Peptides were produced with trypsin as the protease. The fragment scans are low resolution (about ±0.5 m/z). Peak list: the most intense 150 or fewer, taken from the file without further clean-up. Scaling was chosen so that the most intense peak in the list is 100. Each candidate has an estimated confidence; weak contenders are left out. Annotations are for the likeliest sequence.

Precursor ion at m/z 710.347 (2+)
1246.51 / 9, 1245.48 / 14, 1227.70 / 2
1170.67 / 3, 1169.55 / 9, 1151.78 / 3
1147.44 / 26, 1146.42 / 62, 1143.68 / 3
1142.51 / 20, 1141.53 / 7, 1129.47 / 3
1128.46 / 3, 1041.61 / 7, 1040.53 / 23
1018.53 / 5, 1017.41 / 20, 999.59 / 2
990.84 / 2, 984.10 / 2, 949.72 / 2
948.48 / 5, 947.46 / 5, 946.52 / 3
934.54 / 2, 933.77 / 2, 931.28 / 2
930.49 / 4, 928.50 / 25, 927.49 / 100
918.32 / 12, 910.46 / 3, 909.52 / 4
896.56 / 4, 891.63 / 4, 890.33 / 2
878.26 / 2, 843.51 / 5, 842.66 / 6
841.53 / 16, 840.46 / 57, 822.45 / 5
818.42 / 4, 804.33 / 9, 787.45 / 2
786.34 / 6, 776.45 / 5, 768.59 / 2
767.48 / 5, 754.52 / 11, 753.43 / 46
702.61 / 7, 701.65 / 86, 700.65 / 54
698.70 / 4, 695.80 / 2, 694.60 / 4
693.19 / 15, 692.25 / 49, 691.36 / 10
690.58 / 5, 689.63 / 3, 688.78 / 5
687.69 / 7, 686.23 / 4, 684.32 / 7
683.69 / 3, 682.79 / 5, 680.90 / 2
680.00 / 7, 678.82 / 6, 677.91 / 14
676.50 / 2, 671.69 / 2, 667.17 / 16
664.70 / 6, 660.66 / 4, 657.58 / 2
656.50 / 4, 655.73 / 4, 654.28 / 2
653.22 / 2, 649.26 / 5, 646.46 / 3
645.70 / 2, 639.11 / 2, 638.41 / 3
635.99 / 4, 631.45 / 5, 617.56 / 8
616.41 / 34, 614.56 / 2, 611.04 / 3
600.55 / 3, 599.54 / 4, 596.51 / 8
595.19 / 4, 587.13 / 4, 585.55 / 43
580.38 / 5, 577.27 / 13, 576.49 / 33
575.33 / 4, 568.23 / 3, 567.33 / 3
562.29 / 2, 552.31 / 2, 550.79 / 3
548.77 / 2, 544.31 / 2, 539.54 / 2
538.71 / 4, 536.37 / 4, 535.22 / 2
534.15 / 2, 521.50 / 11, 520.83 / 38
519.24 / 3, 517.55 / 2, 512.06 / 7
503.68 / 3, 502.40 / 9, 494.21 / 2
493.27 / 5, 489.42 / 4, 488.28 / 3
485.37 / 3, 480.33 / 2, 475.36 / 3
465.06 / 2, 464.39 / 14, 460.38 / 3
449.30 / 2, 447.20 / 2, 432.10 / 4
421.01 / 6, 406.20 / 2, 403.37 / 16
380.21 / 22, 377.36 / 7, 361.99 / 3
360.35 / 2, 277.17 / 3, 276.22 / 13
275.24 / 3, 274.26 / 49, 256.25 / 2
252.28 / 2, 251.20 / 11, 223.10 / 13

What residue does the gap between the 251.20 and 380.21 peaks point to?
The gap comes to 129.01. The residue that fits is glutamate (E), residue mass 129.04.

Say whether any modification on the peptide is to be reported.
No modifications to list.

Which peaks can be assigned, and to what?
223.10 is a2 | 251.20 is b2 | 274.26 is y2 | 380.21 is b3 | 403.37 is y3 | 464.39 is y8^2 | 493.27 is b4 | 502.40 is y4 | 520.83 is y9^2 | 552.31 is a5 | 562.29 is b5-H2O | 576.49 is y10-H2O^2 | 580.38 is b5 | 585.55 is y10^2 | 616.41 is y5 | 617.56 is y5 13C | 649.26 is b6-H2O | 667.17 is b6 or y11^2 | 701.65 is p-H2O^2 | 753.43 is y6 | 754.52 is y6 13C | 786.34 is b7-H2O | 787.45 is b7-H2O 13C | 804.33 is b7 | 822.45 is y7-H2O | 840.46 is y7 | 841.53 is y7 13C | 909.52 is y8-H2O | 918.32 is b8 | 927.49 is y8 | 928.50 is y8 13C | 1017.41 is b9 | 1018.53 is b9 13C | 1040.53 is y9 | 1041.61 is y9 13C | 1129.47 is b10-NH3 | 1146.42 is b10 | 1147.44 is b10 13C | 1169.55 is y10 | 1170.67 is y10 13C | 1245.48 is b11 | 1246.51 is b11 13C

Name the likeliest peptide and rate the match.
{"SYELSSHNVEVR": "near certain, 99%"}

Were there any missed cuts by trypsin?
None present.